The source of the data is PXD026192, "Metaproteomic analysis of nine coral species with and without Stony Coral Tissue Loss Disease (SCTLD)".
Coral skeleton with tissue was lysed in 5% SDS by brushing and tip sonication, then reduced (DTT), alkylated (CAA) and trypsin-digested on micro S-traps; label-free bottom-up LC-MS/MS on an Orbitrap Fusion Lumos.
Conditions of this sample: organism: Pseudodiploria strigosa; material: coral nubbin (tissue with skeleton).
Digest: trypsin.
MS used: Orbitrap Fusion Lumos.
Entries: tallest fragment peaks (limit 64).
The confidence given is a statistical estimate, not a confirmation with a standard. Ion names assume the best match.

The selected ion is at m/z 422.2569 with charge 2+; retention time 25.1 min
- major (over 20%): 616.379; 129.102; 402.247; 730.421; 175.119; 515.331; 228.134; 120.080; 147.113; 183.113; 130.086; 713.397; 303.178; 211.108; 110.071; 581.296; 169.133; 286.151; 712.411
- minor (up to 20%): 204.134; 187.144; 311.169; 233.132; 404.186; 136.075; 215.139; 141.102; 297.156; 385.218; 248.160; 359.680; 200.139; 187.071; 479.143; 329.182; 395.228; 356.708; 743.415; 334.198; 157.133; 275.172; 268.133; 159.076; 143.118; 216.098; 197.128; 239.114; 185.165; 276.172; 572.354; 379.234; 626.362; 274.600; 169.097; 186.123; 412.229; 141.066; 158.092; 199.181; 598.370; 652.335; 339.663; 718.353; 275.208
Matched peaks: {"y1-NH3": 158.092, "y1": 175.119, "int. TL-CO": 187.144, "int. TL-H2O": 197.128, "a2": 200.139, "b2-NH3": 211.108, "int. TL": 215.139, "int. NT": 216.098, "b2": 228.134, "y2-NH3": 286.151, "y2": 303.178, "b3-H2O": 311.169, "b3": 329.182, "y6-H2O^2": 356.708, "y3-NH3": 385.218, "y3": 402.247, "y4": 515.331, "y5-H2O": 598.370, "y5": 616.379, "y6-H2O": 712.411, "y6-NH3": 713.397, "y6": 730.421}
Sequence: LNTLVQR, very strong
Error: +2.2 ppm
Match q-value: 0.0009
Residues the ladder does not order: none